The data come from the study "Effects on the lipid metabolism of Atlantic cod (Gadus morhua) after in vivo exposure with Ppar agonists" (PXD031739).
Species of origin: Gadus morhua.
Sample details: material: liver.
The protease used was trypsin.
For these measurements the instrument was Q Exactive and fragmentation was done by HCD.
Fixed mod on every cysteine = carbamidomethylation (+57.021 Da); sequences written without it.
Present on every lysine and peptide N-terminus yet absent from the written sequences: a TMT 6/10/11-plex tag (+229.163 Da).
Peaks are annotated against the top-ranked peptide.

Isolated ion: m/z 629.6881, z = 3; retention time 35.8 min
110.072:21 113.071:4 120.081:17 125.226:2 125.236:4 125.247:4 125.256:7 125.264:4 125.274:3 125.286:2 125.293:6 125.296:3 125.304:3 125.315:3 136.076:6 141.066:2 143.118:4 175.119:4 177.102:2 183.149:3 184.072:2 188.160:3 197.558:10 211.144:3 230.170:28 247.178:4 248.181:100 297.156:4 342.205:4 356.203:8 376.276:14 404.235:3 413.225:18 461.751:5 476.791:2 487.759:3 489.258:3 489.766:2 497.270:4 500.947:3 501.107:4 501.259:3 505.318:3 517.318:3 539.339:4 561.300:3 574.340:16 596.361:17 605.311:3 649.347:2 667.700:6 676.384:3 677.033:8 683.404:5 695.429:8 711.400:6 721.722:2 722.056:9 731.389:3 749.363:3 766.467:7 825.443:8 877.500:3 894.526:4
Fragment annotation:
110.072	imm. H
136.076	imm. Y
230.170	cleaved tag
297.156	PAQ internal
356.203	b5++
376.276	y1+
404.235	b2+
413.225	b6++
461.751	b7++
497.270	b8++
517.318	b3+
539.339	y2+
561.300	b9++
574.340	b4+
596.361	y3+
683.404	a5+
695.429	y4+
711.400	b5+
766.467	y5+
825.443	b6+
877.500	y6-NH3+
894.526	y6+
Putative peptide: SSLGHNPAQAVGYK (confidence 0.99)
PTMs: only the fixed ones
Formula: C78[13C]8H137N21[15N]2O24
Matched intensity: 42%
Bonds covered: 12 of 13
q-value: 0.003
From protein: Ketoreductase domain-containing protein (hsd17b4, A0A8C4Z5U8)
Residues: 314-327
Termini: one end was not made by the enzyme
Order taken from the database: S1-S2